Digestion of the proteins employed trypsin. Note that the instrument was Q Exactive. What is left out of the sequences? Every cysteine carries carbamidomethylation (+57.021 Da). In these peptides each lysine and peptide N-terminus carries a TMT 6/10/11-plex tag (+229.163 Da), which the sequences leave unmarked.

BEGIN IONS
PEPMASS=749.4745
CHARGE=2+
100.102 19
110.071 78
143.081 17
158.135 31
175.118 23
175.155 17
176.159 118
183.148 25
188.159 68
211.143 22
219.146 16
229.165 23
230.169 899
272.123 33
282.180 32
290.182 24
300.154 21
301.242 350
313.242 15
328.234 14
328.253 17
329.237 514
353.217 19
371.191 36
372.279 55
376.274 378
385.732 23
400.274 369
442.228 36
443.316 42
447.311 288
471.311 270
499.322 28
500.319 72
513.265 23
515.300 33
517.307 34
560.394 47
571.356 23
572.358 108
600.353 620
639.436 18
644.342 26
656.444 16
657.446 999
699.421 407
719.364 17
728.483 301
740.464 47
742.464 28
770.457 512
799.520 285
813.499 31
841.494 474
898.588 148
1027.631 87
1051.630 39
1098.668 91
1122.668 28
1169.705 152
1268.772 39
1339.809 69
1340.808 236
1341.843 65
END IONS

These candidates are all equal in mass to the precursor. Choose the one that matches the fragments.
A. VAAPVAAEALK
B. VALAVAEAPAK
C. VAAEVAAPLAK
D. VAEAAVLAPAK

The peptide is VAAEVAAPLAK (C). Matched b and y fragment ions: 9 for A, 8 for B, 19 for C and 12 for D.

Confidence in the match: firm
Ion assignments: internal AA (143.081) | internal PL-CO (183.148) | internal PL (211.143) | whole tag (230.169) | internal AAE (272.123) | internal APL (282.180) | internal AEV (300.154) | a1 (301.242) | b1 (329.237) | internal AAPL (353.217) | internal AAEV (371.191) | a2 (372.279) | y1 (376.274) | b2 (400.274) | a3 (443.316) | y2 (447.311) | b3 (471.311) | y3 (560.394) | a4 (572.358) | b4 (600.353) | y4-H2O (639.436) | y4 (657.446) | b5 (699.421) | y5 (728.483) | prec-H2O^2 (740.464) | a6 (742.464) | b6 (770.457) | y6 (799.520) | a7 (813.499) | b7 (841.494) | y7 (898.588) | y8 (1027.631) | b9 (1051.630) | y9 (1098.668) | b10 (1122.668) | y10 (1169.705)